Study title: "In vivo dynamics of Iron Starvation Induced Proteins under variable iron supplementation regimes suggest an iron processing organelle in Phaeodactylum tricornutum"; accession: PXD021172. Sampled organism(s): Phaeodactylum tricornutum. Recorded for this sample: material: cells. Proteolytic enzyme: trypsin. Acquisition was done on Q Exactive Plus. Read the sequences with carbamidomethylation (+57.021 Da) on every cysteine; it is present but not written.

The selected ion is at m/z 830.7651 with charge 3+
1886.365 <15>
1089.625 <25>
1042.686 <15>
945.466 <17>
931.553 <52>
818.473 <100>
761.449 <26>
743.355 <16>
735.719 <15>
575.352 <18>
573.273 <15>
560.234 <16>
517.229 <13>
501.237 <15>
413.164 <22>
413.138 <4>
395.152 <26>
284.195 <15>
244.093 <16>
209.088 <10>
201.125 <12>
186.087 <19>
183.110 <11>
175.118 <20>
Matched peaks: y8 (818.473), y9 (931.553), y7 (761.449), y11 (1089.625), y1 (175.118), b2 (186.087), y5 (575.352), int. LS (201.125)
Best match: ANPAYSNDLAIEAASALGSVLSVTR, probability 0.90
Calculated mass: 2489.2762 Da
Precursor error: -1.1 ppm
Share of listed intensity explained: 53%
Protein: MMS19 nucleotide excision repair protein (PHATRDRAFT_47017, B7G264)
Residues: 1018-1042
Species: Phaeodactylum tricornutum
Order not shown by the fragments: A1-N2, P3-A14, S15-A16, S19-V20, L21-T24